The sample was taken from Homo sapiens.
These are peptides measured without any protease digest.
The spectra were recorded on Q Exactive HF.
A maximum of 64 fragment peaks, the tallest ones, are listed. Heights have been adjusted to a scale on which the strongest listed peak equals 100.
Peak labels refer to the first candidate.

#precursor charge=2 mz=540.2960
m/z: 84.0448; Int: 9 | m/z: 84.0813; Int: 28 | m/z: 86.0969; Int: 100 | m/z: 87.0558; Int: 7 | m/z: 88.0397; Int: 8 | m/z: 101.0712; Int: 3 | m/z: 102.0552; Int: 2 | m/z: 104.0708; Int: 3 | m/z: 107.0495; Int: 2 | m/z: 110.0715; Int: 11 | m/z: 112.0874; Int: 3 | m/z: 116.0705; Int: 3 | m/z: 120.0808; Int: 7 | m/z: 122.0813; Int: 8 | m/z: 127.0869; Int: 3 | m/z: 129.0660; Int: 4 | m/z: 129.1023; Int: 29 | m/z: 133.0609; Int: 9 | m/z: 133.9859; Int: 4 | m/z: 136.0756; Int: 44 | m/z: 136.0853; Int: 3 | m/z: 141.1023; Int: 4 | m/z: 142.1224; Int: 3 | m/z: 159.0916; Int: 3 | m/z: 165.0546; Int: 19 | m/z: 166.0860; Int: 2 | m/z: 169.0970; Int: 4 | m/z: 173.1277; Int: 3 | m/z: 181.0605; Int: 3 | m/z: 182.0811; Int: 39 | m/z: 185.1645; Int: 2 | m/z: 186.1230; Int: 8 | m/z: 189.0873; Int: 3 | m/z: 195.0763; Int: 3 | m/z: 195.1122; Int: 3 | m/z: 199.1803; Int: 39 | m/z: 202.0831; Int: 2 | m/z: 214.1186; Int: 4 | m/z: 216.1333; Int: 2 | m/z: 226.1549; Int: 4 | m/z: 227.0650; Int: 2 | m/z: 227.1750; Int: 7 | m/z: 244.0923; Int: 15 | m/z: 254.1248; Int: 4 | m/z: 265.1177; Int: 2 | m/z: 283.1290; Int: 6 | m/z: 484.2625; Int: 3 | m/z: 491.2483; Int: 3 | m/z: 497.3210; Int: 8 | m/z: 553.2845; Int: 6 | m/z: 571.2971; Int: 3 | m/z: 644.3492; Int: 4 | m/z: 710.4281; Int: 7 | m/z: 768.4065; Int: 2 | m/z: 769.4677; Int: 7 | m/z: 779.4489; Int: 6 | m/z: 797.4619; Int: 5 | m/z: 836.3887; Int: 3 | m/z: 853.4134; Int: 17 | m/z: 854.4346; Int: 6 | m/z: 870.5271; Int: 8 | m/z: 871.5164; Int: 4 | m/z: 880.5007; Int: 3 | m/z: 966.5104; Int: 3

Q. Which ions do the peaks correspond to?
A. y1 at 182.0811, y2 at 283.1290, y7 at 853.4134, y8 at 966.5104, b2 at 227.1750, b4 at 497.3210, b6 at 710.4281, b7 at 797.4619, y2-H2O at 265.1177, y7-NH3 at 836.3887, b7-H2O at 779.4489, b8-H2O at 880.5007, a2 at 199.1803, a7 at 769.4677, VN-CO internal at 186.1230, ST internal at 189.0873, NS internal at 202.0831, VN internal at 214.1186, NRVN internal at 484.2625, imm L/I at 86.0969, imm N at 87.0558, imm R-NH3 at 112.0874, imm Y at 136.0756

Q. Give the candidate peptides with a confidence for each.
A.
#1 LINRVNSTY | 0.99